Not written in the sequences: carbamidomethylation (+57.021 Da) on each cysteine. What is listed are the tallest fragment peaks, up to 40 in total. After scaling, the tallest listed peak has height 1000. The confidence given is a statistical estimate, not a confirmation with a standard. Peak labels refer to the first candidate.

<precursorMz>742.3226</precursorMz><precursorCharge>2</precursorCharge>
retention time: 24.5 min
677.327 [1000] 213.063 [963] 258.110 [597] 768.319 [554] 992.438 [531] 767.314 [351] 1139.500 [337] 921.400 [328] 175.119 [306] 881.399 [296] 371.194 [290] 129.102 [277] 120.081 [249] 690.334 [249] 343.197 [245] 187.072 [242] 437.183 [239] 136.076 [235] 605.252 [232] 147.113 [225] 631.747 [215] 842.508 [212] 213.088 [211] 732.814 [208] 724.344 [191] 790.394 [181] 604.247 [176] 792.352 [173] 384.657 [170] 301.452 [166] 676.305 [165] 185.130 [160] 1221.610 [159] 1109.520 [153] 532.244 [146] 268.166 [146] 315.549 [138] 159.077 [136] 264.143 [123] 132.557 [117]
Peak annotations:
147.113 → y(1)
677.327 → y(6)
792.352 → y(7)
921.400 → y(8)
992.438 → y(9)
1139.500 → y(10)
159.077 → b(2)
129.102 → y(1)-H2O
120.081 → Imm-F
Proposed peptides:
#1 ASGEFAEDPCSSVK (very high, 99%)
PTMs: only the fixed ones
Molecular formula: C61H94N16O25S
Monoisotopic mass: 1482.6297 Da
Mass error: +0.7 ppm
Explained intensity: 29%
Bond coverage: 7 of 13
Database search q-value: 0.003
Order not shown by the fragments: A1-S2, G3-E4, P9-V13

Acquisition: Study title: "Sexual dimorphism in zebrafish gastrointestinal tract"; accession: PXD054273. In terms of species, the sample is from Danio rerio. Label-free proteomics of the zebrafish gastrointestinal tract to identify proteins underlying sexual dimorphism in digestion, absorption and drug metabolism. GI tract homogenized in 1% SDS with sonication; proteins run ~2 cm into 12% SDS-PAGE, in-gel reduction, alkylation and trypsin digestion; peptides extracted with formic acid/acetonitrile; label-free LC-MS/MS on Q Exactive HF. The proteins underwent trypsin digestion. Instrument used: Q Exactive HF. Fragmentation used: HCD.